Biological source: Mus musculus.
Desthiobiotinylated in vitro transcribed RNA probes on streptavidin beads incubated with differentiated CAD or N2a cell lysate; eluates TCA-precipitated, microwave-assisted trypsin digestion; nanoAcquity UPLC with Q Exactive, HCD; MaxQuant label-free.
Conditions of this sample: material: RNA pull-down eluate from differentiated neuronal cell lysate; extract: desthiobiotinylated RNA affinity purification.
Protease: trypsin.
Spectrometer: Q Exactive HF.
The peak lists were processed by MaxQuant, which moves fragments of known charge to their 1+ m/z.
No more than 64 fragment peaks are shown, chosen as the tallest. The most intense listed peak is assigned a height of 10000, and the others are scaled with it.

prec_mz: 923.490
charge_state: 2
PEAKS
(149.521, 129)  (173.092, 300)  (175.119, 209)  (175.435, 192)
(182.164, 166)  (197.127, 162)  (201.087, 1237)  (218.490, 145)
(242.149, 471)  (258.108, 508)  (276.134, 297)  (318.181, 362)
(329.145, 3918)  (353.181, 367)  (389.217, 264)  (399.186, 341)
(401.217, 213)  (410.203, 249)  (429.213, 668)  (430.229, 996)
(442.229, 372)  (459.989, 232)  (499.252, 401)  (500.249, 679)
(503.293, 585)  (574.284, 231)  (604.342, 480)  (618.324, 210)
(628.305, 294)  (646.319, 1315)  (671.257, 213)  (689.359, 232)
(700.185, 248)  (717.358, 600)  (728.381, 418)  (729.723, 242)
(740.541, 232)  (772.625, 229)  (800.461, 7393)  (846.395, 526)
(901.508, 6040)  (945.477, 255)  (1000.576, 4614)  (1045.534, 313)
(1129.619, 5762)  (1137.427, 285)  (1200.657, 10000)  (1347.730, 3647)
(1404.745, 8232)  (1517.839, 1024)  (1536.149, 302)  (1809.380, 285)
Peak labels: y_1 (175.119); y_5 (503.293); y_6 (604.342); y_8 (800.461); y_9 (901.508); y_10 (1000.576); y_11 (1129.619); y_12 (1200.657); y_13 (1347.730); y_14 (1404.745); y_15 (1517.839); b_2 (201.087); b_3 (329.145); b_4 (442.229); b_5 (499.252); b_6 (646.319); b_7 (717.358); b_8 (846.395); b_6-H2O (628.305); a_2 (173.092); a_6 (618.324); a_7 (689.359); internal PV (197.127); internal QL (242.149); internal EQ (258.108); internal GFA (276.134); internal LGF (318.181); internal LGFA (389.217)
Peptide call: AEQLGFAEVTPVTGASLR 0.99
PTMs: none
Cleavages seen: 12 of 17
Species: Mus musculus
Neutral mass: 1844.965 Da